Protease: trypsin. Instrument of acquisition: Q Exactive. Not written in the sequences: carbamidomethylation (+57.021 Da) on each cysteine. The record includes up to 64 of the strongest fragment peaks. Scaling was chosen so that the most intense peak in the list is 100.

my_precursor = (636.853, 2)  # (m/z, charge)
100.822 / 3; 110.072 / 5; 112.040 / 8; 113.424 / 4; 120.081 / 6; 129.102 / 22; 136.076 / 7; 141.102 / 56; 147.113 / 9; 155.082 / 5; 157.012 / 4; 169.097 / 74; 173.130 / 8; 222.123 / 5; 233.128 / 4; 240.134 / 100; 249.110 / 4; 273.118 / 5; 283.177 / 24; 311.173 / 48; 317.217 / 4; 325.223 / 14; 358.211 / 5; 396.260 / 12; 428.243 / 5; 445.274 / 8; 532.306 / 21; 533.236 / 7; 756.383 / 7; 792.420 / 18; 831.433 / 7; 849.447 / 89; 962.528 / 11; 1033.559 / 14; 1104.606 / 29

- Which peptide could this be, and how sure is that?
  {"APAAIGPYSQGIK": "99%"}

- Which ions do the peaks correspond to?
  b3+ at 240.134; y8+ at 849.447; b2+ at 169.097; a2+ at 141.102; b4+ at 311.173; y11+ at 1104.606; a4+ at 283.177; y1-H2O+ at 129.102; y5+ at 532.306; y7+ at 792.420; y10+ at 1033.559; y9+ at 962.528; y1+ at 147.113; y4+ at 445.274; y8-H2O+ at 831.433; immonium Y at 136.076; PYSQG internal at 533.236; b3-H2O+ at 222.123; SQG internal at 273.118; y4-NH3+ at 428.243; GP internal at 155.082; y3+ at 317.217

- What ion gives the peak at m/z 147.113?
  m/z 147.113, ion y1+, the last residue (K), charge 1+.

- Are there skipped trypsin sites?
  Count: 0.

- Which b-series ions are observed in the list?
  b2, b3 and b4.